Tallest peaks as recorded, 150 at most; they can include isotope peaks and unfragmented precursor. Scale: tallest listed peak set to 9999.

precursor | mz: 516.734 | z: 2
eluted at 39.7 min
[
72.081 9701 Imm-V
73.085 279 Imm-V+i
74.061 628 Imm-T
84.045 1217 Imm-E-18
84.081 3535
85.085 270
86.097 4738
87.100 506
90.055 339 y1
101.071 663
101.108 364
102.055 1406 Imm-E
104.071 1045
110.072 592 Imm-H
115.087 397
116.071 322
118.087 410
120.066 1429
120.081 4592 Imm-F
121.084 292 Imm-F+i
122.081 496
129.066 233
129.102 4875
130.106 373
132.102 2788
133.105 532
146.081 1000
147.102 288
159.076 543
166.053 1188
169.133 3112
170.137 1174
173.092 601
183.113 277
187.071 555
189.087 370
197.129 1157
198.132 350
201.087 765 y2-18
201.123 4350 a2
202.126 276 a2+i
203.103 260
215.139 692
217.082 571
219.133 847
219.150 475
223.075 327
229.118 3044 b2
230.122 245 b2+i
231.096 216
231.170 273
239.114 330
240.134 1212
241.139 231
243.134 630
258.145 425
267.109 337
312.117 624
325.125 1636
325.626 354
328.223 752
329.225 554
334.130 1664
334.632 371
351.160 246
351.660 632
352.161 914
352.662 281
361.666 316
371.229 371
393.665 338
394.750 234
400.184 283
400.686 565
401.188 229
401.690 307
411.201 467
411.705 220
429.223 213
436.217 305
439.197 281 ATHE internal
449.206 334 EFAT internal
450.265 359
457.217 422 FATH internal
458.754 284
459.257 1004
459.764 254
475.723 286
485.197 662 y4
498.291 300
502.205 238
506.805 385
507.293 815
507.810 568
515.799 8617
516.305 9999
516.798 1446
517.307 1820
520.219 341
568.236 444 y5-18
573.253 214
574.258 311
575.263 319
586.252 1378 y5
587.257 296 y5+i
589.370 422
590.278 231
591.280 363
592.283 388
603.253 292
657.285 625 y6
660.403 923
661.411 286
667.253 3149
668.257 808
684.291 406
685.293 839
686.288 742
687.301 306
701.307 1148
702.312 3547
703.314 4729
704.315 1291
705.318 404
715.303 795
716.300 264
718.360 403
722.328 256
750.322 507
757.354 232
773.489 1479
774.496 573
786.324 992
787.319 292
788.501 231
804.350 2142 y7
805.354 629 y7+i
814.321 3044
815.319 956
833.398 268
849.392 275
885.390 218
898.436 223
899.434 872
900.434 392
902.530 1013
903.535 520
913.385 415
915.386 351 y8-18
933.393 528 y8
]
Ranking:
#1 VEFATHEEA 0.99
Mods: none; Calculated monoisotopic mass: 1031.4560 Da; Share of listed intensity explained: 24%; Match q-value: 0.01; Protein: Heterogeneous nuclear ribonucleoprotein F (HNRNPF, P52597); Residues: 333-341

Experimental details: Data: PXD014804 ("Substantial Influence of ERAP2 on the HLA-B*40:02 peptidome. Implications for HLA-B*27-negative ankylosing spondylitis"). The sample derives from Homo sapiens. Experimental condition: strain: HMy2.C1R transfected with HLA-B*40:02; material: B lymphoblastoid cells; extract: HLA class I-bound peptides (W6/32 immunoaffinity, acid elution). No protease step here; the peptides were measured undigested. How were the spectra acquired? On Q Exactive, using HCD.